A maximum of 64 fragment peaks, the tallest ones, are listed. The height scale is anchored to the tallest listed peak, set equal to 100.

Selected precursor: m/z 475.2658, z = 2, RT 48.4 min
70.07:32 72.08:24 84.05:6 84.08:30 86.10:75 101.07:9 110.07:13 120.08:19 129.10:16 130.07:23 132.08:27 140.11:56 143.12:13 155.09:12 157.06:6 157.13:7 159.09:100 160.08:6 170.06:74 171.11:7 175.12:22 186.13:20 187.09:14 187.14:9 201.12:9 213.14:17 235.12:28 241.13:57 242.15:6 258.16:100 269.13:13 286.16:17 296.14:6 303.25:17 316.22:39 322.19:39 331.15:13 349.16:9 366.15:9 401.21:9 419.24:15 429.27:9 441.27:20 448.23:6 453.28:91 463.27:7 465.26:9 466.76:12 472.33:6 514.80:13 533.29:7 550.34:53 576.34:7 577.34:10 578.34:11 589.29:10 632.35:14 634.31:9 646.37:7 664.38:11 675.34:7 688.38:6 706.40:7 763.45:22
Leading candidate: WVNPHK[Propionyl]L
P(correct): 90%
Modifications: propionylation on K6
Formula: C46H68N12O10
Share of listed intensity explained: 52%
Backbone bonds with an ion: 5 of 6
Protein: Glucose-6-phosphate 1-dehydrogenase (G6PD, P11413)
Position in protein: 509-515
Order taken from the database: K6-L7
Annotated peaks:
ion	m/z
y2	316.22
y3	453.28
y4	550.34
y5	664.38
y6	763.45
b2	286.16
b5	634.31
b6-NH3++	401.21
a2	258.16
precursor-NH3++	466.76
internal PH	235.12
internal HK[Propionyl]	322.19
internal NPH	349.16
internal PHK[Propionyl]	419.24
internal VNPH	448.23
internal NPHK[Propionyl]	533.29
imm(P)	70.07
imm(V)	72.08
imm(L/I)	86.10
imm(H)	110.07
imm(W)	159.09

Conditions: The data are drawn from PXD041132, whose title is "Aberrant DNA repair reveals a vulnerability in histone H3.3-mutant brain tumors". organism=Homo sapiens. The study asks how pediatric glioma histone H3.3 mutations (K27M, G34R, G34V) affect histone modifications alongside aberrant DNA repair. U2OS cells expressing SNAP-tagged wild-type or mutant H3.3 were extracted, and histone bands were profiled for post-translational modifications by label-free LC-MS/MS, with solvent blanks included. Sample details: strain: U2OS; material: cells (histone gel bands from total extract). Peptides were generated by digestion with trypsin. Peptides were fragmented with HCD and the spectra were recorded on Q Exactive HF.